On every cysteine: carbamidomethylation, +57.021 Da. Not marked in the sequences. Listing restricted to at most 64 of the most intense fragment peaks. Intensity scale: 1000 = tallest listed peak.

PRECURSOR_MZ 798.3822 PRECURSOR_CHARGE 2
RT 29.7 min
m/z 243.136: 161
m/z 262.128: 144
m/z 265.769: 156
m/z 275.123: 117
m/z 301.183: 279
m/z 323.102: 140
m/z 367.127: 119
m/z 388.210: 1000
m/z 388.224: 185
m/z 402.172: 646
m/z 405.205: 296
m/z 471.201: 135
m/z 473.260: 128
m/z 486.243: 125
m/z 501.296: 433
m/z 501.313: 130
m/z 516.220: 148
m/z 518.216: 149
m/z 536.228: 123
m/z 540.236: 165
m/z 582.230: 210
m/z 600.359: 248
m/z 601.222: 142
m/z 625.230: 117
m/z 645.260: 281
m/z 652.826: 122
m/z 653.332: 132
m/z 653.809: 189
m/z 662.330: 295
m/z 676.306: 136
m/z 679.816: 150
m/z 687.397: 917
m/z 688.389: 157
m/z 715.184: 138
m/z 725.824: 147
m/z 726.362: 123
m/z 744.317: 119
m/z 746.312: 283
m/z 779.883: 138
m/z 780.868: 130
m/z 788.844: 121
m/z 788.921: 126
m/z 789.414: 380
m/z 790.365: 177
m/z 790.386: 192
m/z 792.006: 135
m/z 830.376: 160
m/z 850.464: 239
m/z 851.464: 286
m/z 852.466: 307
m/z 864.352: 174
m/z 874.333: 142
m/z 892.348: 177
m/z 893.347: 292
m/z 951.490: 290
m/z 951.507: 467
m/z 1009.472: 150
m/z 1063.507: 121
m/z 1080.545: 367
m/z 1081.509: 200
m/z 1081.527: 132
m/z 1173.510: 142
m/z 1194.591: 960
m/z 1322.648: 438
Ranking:
#1 CLQNETYSVLSPGK (confident)
Chemical formula: C68H110N18O24S | Matched intensity: 48% | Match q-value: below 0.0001 | Measured neutral mass: 1594.750 Da
Matched peaks:
y4: 388.210
y11: 1194.591
y7: 687.397
b3: 402.172
y9: 951.507
y12: 1322.648
y5: 501.296
y10: 1080.545
b6: 746.312
b5: 645.260
y3: 301.183
y6: 600.359
y8: 850.464
b7-NH3: 892.348
b4: 516.220
y12-H2O^2 M+1: 653.332
y12-H2O^2: 652.826
y10-NH3: 1063.507

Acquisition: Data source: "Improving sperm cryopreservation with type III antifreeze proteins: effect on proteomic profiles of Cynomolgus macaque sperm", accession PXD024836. Recorded for this sample: organism: Macaca fascicularis; material: sperm. Proteolysis: trypsin. The peptides were measured on timsTOF Pro.